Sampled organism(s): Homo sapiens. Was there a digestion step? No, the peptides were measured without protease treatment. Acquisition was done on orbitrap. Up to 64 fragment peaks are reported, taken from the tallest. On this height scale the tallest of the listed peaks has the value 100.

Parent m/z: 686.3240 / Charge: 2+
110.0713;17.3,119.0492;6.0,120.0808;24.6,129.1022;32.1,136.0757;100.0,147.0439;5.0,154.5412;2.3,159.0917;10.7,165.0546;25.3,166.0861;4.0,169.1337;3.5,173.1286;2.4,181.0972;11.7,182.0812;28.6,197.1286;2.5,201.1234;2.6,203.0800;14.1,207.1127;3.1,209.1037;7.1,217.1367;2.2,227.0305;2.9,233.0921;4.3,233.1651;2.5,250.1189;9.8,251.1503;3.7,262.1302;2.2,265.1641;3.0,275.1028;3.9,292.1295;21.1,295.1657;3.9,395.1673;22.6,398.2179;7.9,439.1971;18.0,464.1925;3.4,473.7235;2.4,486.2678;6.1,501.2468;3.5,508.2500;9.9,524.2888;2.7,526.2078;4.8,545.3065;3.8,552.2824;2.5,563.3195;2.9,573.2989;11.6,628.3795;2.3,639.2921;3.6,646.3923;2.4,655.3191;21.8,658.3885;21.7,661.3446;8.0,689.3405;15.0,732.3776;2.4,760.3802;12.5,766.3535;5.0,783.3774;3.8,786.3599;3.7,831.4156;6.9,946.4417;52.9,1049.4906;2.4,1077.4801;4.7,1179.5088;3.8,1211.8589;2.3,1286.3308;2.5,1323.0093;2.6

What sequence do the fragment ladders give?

Precursor m/z = 686.3240, charge = 2+, neutral mass = 1370.633 Da.

b ions: N-terminus first, starting mass one proton (1.007):
b2 292.1295: +291.1222 = a gap (could be Q + Y, in either order)
b3 439.1971: +147.0676 = F
b4 552.2824: +113.0853 = L/I
b5 689.3405: +137.0581 = H
b6 760.3802: +71.0397 = A
b7 831.4156: +71.0354 = A
b8 946.4417: +115.0261 = D
b9 1077.4801: +131.0384 = M
Gap between the last b ion and the whole peptide (MH+, less water): 276.15 = a gap (could be L/I + Y, in either order)

From these steps alone: <gap 291.1222>FLHAADM<gap 276.15>. L is written for L/I.

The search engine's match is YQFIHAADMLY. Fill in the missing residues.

- YQ: calculated 291.122, observed 291.1222
- LY: calculated 276.147, observed 276.15
Total: 1370.633 Da calculated, 1370.633 Da from the precursor.

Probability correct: 99%
Fragment assignments: {"imm. H": 110.0713, "imm. F": 120.0808, "imm. Y": 136.0757, "y1": 182.0812, "internal-HA": 209.1037, "internal-IH": 251.1503, "b2-NH3": 275.1028, "b2": 292.1295, "y2": 295.1657, "internal-HAAD": 395.1673, "internal-FIH": 398.2179, "b3": 439.1971, "b8^2": 473.7235, "a4": 524.2888, "b4": 552.2824, "a5": 661.3446, "b5": 689.3405, "a6": 732.3776, "b6": 760.3802, "b7": 831.4156, "b8": 946.4417, "a9": 1049.4906, "b9": 1077.4801}